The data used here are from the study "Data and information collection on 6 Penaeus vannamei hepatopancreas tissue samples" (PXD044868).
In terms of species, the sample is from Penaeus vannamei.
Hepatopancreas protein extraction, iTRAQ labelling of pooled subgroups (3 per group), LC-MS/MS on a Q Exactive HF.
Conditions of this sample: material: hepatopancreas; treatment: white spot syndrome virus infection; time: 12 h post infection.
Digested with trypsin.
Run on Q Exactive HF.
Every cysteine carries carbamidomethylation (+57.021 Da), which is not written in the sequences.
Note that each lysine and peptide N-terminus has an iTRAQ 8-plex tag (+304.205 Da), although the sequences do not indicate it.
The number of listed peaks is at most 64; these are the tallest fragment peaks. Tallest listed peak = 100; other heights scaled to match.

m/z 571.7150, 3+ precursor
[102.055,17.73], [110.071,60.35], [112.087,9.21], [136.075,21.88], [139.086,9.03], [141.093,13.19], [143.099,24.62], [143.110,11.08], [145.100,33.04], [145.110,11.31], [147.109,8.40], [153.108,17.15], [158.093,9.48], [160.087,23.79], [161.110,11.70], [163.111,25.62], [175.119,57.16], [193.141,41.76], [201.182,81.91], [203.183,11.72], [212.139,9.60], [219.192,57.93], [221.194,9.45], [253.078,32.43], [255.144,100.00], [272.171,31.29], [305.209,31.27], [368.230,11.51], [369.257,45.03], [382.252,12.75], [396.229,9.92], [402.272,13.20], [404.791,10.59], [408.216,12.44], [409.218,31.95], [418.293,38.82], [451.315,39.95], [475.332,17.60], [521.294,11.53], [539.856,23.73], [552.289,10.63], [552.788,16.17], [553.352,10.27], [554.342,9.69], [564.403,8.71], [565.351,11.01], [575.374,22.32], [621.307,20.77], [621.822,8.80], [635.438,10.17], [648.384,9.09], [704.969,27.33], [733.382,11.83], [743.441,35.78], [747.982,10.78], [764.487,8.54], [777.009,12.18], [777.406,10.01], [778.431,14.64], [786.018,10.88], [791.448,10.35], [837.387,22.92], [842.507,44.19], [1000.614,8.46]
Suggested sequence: KVLEAIK, probability 0.90
Modifications: only the fixed ones; Elemental formula: C58[13C]21H141N18[15N]3O19; Bond coverage: 5 of 6; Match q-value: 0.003; Neutral mass: 1712.123 Da; Order not shown by the fragments: V2-L3
Assignments:
[102.055,17.73] = Imm-E, [110.071,60.35] = unassigned, [112.087,9.21] = unassigned, [136.075,21.88] = unassigned, [139.086,9.03] = unassigned, [141.093,13.19] = unassigned, [143.099,24.62] = unassigned, [143.110,11.08] = unassigned, [145.100,33.04] = unassigned, [145.110,11.31] = unassigned, [147.109,8.40] = unassigned, [153.108,17.15] = unassigned, [158.093,9.48] = unassigned, [160.087,23.79] = unassigned, [161.110,11.70] = unassigned, [163.111,25.62] = unassigned, [175.119,57.16] = unassigned, [193.141,41.76] = unassigned, [201.182,81.91] = unassigned, [203.183,11.72] = unassigned, [212.139,9.60] = unassigned, [219.192,57.93] = unassigned, [221.194,9.45] = unassigned, [253.078,32.43] = unassigned, [255.144,100.00] = unassigned, [272.171,31.29] = unassigned, [305.209,31.27] = unassigned, [368.230,11.51] = unassigned, [369.257,45.03] = b(1) 2+, [382.252,12.75] = unassigned, [396.229,9.92] = unassigned, [402.272,13.20] = unassigned, [404.791,10.59] = unassigned, [408.216,12.44] = unassigned, [409.218,31.95] = unassigned, [418.293,38.82] = unassigned, [451.315,39.95] = y(1), [475.332,17.60] = b(3) 2+, [521.294,11.53] = unassigned, [539.856,23.73] = b(4) 2+, [552.289,10.63] = unassigned, [552.788,16.17] = unassigned, [553.352,10.27] = unassigned, [554.342,9.69] = unassigned, [564.403,8.71] = y(2), [565.351,11.01] = unassigned, [575.374,22.32] = b(5) 2+, [621.307,20.77] = unassigned, [621.822,8.80] = unassigned, [635.438,10.17] = y(3), [648.384,9.09] = unassigned, [704.969,27.33] = unassigned, [733.382,11.83] = unassigned, [743.441,35.78] = unassigned, [747.982,10.78] = unassigned, [764.487,8.54] = y(4), [777.009,12.18] = unassigned, [777.406,10.01] = unassigned, [778.431,14.64] = unassigned, [786.018,10.88] = unassigned, [791.448,10.35] = unassigned, [837.387,22.92] = unassigned, [842.507,44.19] = unassigned, [1000.614,8.46] = unassigned